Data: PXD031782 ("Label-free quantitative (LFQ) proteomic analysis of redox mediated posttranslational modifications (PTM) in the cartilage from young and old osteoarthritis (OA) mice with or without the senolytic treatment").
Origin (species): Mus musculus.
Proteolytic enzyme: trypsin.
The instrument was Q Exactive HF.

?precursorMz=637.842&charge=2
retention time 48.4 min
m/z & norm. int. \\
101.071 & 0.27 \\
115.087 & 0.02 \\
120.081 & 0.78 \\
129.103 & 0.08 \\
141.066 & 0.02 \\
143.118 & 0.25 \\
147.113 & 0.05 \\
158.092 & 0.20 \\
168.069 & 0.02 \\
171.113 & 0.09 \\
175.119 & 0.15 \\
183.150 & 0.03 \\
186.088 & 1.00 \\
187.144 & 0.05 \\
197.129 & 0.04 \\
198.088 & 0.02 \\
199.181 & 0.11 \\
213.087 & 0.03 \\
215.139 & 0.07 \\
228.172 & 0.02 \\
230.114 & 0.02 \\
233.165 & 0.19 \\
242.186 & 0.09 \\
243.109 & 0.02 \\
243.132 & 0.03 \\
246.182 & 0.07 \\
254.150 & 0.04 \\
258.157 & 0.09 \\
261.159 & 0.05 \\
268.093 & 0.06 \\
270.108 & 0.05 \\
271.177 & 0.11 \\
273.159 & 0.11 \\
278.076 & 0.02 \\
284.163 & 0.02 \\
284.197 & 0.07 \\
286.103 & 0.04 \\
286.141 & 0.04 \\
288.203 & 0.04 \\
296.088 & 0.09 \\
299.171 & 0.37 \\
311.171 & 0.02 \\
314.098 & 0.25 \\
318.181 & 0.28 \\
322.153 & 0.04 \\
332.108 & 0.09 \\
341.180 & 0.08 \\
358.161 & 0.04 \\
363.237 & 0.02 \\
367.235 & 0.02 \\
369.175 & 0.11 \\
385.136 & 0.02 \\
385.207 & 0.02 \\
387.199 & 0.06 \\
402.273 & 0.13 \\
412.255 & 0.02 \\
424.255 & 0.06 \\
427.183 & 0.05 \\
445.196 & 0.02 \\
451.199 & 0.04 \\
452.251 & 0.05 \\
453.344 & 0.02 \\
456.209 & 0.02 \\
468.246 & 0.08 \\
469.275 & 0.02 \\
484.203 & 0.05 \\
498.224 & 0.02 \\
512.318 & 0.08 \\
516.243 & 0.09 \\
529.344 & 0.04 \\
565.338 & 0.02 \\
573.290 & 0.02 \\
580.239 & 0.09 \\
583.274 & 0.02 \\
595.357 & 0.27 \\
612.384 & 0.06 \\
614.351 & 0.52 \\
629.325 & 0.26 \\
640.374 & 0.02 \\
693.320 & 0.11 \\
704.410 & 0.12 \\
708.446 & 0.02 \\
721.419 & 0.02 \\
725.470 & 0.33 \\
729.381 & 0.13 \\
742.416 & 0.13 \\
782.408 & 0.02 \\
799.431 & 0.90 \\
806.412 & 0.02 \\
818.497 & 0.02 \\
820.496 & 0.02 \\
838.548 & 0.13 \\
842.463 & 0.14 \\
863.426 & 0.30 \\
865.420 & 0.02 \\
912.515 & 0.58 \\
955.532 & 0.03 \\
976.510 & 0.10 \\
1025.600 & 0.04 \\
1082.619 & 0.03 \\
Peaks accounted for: y1 at 175.119, y2 at 322.153, y3 at 451.199, y4 at 580.239, y5 at 693.320, y6 at 806.412, y7 at 863.426, y8 at 976.510, b2 at 186.088, b3 at 299.171, b4 at 412.255, b5 at 469.275, y2-CH4SO at 258.157, y3-CH4SO at 387.199, y4-CH4SO at 516.243, y7-CH4SO at 799.431, y8-CH4SO at 912.515, y9-CH4SO at 1025.600, y10-CH4SO at 1082.619, a1 at 101.071, a2 at 158.092, a3 at 271.177, p-NH3^2+ at 629.325, internal GLL at 284.197
Sequence: [Carbamidomethyl]-AGLLGLLEEM[Oxidation]R (medium)
Observed mass: 1273.669 Da